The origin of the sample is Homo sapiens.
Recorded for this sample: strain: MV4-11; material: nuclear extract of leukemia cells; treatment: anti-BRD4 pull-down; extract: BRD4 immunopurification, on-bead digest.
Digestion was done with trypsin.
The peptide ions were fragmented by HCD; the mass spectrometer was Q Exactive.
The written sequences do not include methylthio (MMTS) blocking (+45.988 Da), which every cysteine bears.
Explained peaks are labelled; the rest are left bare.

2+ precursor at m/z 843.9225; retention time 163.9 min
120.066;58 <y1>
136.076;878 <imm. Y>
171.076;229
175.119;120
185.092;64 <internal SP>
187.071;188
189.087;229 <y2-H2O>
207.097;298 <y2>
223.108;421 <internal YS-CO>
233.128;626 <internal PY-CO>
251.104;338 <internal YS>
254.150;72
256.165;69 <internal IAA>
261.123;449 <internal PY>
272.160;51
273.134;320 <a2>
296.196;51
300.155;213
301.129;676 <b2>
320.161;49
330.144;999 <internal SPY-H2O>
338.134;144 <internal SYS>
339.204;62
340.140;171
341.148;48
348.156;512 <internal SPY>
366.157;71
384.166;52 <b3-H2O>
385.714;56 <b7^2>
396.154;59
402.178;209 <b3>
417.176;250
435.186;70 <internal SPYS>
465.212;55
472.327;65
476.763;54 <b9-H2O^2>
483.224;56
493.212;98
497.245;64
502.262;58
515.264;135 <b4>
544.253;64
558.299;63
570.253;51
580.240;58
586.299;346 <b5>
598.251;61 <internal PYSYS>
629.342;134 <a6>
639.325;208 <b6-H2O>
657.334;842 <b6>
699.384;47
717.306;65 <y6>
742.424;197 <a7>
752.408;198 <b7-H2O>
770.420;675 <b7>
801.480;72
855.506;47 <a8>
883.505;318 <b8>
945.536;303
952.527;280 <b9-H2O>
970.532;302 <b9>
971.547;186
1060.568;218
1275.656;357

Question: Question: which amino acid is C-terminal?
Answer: T, that is, threonine.

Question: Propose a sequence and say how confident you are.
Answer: HYTIAALLSPYSYST
Conf.: 0.99
Not ruled out: none